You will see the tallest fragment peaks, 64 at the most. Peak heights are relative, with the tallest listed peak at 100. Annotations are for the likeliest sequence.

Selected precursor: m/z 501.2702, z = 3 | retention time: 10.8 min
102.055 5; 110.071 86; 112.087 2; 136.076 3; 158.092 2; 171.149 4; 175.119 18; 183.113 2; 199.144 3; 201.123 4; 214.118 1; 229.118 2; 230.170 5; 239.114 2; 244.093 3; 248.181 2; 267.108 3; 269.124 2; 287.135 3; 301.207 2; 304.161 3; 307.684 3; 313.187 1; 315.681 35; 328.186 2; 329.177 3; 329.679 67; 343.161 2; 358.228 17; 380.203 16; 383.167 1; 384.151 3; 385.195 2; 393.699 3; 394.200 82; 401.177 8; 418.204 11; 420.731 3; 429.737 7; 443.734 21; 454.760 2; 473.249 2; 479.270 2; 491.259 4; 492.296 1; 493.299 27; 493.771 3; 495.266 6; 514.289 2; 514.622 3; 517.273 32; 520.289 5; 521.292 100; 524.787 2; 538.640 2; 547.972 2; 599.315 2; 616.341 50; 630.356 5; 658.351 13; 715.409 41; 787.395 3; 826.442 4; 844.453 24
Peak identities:
102.055,immonium E
110.071,immonium H
112.087,immonium R-NH3
136.076,immonium Y
158.092,y1-NH3
171.149,internal-VV-CO
175.119,y1
199.144,internal-VV
201.123,internal-EV-CO
214.118,internal-VN
229.118,internal-EV
230.170,intact tag
239.114,internal-HE-CO
244.093,internal-NE
267.108,internal-HE
287.135,y2-NH3
301.207,b1
304.161,y2
313.187,internal-VVN
328.186,internal-EVV
329.679,b4 2+
343.161,internal-VNE
358.228,b2
385.195,b5-H2O 2+
394.200,b5 2+
401.177,y3-NH3
418.204,y3
443.734,b6 2+
491.259,y8 2+
493.299,a3
495.266,parent-H2O 3+
517.273,y4
521.292,b3
599.315,y5-NH3
616.341,y5
630.356,a4
658.351,b4
715.409,y6
787.395,b5
826.442,y7-H2O
844.453,y7
Candidate: [+229.1629]-AGYHEVVVNER
Match probability: 99%
Modified residues: a TMT 6/10/11-plex tag on the N-terminus
Elemental formula: C63[13C]4H105N18[15N]O20
Theoretical neutral mass: 1500.7888 Da
Error: -0.0 ppm
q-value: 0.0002
Measured neutral mass: 1500.789 Da

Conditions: Species sampled: Thermochaetoides thermophila. Experimental condition: strain: CGMCC 3.17990; material: mycelium; medium: CCM medium; time: 3 days growth; temperature: 30, 50 and 55 °C mixed in one TMT set; fraction: 9. The peptides come from proteins digested with trypsin. The instrument in this experiment was Q Exactive Plus; ions were fragmented by HCD.